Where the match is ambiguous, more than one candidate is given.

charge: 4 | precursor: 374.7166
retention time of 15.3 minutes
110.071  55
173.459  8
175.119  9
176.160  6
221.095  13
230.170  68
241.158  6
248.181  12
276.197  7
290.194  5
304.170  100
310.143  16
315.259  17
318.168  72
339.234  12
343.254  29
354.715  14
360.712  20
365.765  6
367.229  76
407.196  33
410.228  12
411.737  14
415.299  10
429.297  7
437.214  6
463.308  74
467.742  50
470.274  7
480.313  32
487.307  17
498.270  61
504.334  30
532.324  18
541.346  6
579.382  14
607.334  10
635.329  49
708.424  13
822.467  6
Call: [+229.1629]-HMHIADVSK[+229.1629]
Probability correct: 0.99
Monoisotopic mass: 1494.8383 Da | Error: -0.6 ppm | Cleavages seen: 6 of 8 | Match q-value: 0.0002 | Protein's organism: Homo sapiens | Measured neutral mass: 1494.837 Da | Order not shown by the fragments: I4-A5, S8-K9
Peak annotations:
110.071  55 "immonium H"
173.459  8 "?"
175.119  9 "?"
176.160  6 "?"
221.095  13 "?"
230.170  68 "whole tag"
241.158  6 "?"
248.181  12 "?"
276.197  7 "?"
290.194  5 "?"
304.170  100 "?"
310.143  16 "?"
315.259  17 "?"
318.168  72 "b3(2+)"
339.234  12 "a1"
343.254  29 "?"
354.715  14 "?"
360.712  20 "?"
365.765  6 "?"
367.229  76 "b1"
407.196  33 "?"
410.228  12 "b5(2+)"
411.737  14 "?"
415.299  10 "?"
429.297  7 "?"
437.214  6 "int(HIAD)"
463.308  74 "y2"
467.742  50 "b6(2+)"
470.274  7 "a2"
480.313  32 "?"
487.307  17 "?"
498.270  61 "b2"
504.334  30 "?"
532.324  18 "?"
541.346  6 "?"
579.382  14 "?"
607.334  10 "a3"
635.329  49 "b3"
708.424  13 "?"
822.467  6 "?"

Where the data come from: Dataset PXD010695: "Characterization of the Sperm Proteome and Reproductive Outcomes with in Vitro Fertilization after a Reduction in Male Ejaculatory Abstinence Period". In terms of species, the sample is from Homo sapiens. The sample: material: sperm from semen; clinical group: normal. Digestion protease: trypsin. Measured on Orbitrap Fusion (HCD).